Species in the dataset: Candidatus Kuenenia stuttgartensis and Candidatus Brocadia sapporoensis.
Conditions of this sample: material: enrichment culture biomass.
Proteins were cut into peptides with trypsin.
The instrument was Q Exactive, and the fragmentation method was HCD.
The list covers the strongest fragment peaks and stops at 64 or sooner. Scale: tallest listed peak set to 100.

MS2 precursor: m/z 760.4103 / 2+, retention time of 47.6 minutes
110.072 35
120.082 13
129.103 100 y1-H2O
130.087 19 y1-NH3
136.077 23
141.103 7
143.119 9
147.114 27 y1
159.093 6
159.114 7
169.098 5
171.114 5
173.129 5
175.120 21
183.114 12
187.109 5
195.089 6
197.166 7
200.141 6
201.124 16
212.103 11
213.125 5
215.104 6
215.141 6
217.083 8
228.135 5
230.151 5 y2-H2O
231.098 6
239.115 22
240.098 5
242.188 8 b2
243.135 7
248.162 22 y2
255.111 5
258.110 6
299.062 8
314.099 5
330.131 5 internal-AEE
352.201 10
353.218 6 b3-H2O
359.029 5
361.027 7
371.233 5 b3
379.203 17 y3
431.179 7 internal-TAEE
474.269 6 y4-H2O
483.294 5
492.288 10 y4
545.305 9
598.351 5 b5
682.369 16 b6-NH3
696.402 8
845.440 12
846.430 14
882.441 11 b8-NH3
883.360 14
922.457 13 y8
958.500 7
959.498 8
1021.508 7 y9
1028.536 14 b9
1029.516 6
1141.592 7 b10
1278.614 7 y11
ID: KLEQVTAEEIMTK
Estimated probability: 99%
Modifications: none | Share of listed intensity explained: 44% | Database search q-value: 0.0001 | Order taken from the database: K1-L2, T6-E9